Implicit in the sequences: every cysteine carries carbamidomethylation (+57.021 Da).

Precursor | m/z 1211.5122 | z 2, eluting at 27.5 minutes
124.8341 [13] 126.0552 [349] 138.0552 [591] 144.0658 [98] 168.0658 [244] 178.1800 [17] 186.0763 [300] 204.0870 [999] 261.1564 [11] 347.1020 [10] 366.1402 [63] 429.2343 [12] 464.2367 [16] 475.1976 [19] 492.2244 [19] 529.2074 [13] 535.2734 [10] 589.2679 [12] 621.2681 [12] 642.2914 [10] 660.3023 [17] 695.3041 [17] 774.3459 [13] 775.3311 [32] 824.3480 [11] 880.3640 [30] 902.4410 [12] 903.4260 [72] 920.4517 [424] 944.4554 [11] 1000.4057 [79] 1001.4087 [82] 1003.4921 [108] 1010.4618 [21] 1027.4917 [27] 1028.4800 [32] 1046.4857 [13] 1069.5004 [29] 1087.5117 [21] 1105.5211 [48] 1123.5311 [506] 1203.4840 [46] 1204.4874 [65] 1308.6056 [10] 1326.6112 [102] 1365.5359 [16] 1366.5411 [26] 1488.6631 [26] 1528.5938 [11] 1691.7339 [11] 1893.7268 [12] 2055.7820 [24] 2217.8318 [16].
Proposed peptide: LSVECAN[+1501.5553]K
ID confidence: fairly confident
PTMs: an N-glycan of composition HexNAc5Hex3 on N7 | Elemental formula: C95H160N16O54S | Matched intensity: 73% | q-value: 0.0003 | Protein match: Synaptophysin (Syp, Q62277) | Taxon: Mus musculus | Precursor neutral mass: 2421.010 Da
Fragment assignments: 138.0552 HexNAc fragment oxonium, 144.0658 HexNAc fragment oxonium, 168.0658 HexNAc-2H2O oxonium, 186.0763 HexNAc-H2O oxonium, 204.0870 HexNAc oxonium, 261.1564 y2+, 366.1402 HexHexNAc oxonium, 429.2343 b4+, 475.1976 y4-NH3+, 492.2244 y4+, 589.2679 b5+, 621.2681 y5+, 642.2914 b6-H2O+, 660.3023 b6+, 774.3459 b7+, 920.4517 Y0+, 1123.5311 Y1+, 1326.6112 Y2+, 1488.6631 Y3+

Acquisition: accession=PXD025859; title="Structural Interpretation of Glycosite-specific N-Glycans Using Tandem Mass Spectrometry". The sample: organism: Mus musculus; material: brain; treatment: sialidase. Enzyme: trypsin. MS instrument: Orbitrap Fusion Lumos | fragmentation: HCD.